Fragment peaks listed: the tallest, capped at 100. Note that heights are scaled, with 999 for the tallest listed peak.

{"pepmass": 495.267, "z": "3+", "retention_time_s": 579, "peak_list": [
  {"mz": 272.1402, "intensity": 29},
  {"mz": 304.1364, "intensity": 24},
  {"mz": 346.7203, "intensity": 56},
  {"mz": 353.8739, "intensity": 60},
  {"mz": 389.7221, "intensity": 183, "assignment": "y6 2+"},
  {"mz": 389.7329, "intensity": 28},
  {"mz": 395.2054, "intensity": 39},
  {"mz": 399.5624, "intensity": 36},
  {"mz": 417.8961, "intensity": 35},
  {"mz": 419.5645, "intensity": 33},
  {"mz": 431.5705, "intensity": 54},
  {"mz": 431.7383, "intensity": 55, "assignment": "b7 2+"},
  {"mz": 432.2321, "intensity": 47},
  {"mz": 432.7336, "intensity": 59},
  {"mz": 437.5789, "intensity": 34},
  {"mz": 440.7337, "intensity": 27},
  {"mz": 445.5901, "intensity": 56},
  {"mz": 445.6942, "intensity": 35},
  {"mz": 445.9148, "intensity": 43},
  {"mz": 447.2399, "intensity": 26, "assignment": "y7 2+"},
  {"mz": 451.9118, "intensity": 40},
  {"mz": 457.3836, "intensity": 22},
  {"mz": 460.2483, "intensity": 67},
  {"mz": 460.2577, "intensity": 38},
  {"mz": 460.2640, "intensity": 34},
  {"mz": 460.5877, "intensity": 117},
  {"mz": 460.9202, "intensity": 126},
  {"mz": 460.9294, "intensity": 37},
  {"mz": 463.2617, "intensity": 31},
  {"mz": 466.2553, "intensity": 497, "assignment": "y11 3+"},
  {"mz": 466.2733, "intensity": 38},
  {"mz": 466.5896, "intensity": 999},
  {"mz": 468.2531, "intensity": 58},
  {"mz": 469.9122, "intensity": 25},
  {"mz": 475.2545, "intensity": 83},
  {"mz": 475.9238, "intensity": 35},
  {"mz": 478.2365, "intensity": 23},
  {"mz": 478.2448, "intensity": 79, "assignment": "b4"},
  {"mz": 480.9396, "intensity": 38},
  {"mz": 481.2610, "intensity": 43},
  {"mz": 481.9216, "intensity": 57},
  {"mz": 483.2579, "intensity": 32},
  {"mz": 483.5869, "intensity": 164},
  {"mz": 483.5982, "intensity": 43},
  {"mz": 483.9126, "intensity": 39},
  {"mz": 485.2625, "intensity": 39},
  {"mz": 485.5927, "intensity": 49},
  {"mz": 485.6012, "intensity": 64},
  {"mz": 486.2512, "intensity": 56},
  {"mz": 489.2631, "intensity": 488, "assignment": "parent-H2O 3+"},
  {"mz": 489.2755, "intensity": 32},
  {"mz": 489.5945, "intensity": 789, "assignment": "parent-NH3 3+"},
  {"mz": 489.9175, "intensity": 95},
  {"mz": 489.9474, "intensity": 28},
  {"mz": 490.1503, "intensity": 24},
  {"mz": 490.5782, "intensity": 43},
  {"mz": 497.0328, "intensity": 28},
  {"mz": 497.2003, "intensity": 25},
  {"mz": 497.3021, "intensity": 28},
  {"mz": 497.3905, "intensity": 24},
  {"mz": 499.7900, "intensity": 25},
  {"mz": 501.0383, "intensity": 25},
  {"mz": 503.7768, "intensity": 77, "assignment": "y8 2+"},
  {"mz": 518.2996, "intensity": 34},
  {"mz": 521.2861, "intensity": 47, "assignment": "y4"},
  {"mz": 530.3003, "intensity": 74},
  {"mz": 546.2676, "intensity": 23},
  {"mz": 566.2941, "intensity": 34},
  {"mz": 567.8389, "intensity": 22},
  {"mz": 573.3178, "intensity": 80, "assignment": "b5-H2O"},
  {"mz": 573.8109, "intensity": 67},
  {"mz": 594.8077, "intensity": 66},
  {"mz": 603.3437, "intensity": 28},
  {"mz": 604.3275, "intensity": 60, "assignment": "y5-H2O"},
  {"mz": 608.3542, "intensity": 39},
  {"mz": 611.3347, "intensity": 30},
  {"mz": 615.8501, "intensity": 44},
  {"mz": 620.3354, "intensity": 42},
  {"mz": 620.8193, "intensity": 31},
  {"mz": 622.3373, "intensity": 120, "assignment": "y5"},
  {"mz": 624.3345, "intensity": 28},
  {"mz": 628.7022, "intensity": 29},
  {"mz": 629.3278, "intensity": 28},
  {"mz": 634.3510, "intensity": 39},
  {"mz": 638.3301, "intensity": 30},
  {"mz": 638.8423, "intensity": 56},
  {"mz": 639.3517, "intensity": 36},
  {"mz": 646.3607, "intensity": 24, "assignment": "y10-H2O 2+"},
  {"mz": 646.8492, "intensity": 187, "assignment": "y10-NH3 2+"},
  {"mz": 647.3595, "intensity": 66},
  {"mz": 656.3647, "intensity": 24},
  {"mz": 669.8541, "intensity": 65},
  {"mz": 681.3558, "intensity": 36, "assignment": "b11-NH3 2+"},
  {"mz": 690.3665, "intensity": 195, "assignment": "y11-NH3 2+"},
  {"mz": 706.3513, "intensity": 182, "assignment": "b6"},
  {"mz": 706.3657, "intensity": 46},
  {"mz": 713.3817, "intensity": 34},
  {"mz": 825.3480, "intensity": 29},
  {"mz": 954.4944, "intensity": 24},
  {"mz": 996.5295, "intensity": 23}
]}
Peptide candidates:
1. SSFRLDRTKMRS | probable
PTMs: none | Chemical formula: C61H106N22O19S | Explained intensity: 41% | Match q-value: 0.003

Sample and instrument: Species: Mus musculus. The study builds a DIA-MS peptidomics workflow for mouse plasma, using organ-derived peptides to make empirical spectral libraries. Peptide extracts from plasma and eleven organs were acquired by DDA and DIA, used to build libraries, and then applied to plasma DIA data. Experimental condition: material: liver; extract: endogenous peptide extract. The peptides went into the measurement without being digested by a protease. These spectra were measured on timsTOF HT.